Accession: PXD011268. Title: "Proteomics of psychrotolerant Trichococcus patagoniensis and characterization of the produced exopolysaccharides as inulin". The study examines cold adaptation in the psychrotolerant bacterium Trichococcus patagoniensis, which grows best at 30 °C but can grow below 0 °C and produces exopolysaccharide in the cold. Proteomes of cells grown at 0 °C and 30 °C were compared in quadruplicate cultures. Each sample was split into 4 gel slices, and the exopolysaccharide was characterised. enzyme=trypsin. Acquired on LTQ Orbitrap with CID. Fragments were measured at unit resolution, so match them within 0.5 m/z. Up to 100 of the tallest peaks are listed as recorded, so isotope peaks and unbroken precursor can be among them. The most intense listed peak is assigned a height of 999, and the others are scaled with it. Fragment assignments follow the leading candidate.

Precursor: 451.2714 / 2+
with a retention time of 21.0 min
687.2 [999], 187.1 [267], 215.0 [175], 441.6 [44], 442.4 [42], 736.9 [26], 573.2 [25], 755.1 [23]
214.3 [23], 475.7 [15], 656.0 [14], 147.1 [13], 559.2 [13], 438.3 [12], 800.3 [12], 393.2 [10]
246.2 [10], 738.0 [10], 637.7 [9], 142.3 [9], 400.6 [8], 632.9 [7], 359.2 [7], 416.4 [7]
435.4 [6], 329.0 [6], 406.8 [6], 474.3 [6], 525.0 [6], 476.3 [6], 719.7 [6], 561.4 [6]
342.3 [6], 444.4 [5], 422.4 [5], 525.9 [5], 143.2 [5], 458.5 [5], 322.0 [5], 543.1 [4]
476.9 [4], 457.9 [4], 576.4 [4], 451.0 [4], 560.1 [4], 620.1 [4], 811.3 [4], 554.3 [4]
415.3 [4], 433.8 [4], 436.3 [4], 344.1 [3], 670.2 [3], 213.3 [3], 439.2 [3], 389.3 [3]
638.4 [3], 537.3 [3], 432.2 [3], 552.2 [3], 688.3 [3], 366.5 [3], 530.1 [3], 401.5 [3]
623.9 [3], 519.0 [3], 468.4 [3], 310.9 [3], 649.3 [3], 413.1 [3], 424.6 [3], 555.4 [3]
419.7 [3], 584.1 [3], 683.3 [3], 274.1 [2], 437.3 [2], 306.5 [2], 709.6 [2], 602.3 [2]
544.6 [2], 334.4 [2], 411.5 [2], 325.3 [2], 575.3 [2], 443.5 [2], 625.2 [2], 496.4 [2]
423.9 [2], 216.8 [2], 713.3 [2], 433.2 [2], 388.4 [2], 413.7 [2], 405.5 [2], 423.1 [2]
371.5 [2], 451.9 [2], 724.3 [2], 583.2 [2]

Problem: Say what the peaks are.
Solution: y5+ = 573.2; y6+ = 687.2; b2+ = 215.0; b7+ = 755.1; a2+ = 187.1; y6+ iso1 = 688.3

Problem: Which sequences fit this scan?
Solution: TINDVIVK (0.99)

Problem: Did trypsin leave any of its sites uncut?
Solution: There are none.

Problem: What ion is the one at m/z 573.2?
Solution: m/z 573.2, ion y5+, the last 5 residues (DVIVK), charge 1+.